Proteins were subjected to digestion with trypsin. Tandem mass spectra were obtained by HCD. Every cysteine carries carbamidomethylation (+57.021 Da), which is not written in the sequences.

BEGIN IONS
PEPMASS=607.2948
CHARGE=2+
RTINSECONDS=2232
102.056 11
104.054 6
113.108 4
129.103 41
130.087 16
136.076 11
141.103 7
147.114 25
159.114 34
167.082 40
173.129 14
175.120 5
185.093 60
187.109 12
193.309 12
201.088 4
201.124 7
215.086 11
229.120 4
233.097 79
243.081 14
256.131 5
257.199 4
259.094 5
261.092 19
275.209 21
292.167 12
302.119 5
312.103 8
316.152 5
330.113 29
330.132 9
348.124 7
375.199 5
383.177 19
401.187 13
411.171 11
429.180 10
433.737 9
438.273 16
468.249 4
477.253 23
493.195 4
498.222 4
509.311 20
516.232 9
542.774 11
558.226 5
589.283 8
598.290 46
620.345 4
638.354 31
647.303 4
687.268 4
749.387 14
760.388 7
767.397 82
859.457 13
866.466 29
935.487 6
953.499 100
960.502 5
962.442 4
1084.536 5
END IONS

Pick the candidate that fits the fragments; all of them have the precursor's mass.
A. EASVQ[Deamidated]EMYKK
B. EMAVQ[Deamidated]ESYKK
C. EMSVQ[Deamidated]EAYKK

(C)
Ion types: b and y; matched: 7 for A, 8 for B and 14 for C.

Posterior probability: 0.99
Explained peaks:
- a1, 102.056
- imm M, 104.054
- y1-H2O, 129.103
- y1-NH3, 130.087
- imm Y, 136.076
- y1, 147.114
- internal SV-CO, 159.114
- internal SV, 187.109
- internal EA, 201.088
- internal VQ[Deamidated]-CO, 201.124
- internal VQ[Deamidated], 229.120
- a2, 233.097
- b2-H2O, 243.081
- y2-H2O, 257.199
- internal Q[Deamidated]E, 259.094
- b2, 261.092
- y2, 275.209
- internal YK, 292.167
- internal SVQ[Deamidated], 316.152
- b3-H2O, 330.113
- internal Q[Deamidated]EA, 330.132
- b3, 348.124
- y6-H2O²⁺, 375.199
- b4-H2O, 429.180
- y7²⁺, 433.737
- y3, 438.273
- y8-H2O²⁺, 468.249
- y8²⁺, 477.253
- internal Q[Deamidated]EAY, 493.195
- y4, 509.311
- y9²⁺, 542.774
- b5-H2O, 558.226
- precursor-H2O²⁺, 598.290
- y5-H2O, 620.345
- y5, 638.354
- b6-H2O, 687.268
- y6-H2O, 749.387
- y6, 767.397
- y7, 866.466
- y8-H2O, 935.487
- y8, 953.499
- y9, 1084.536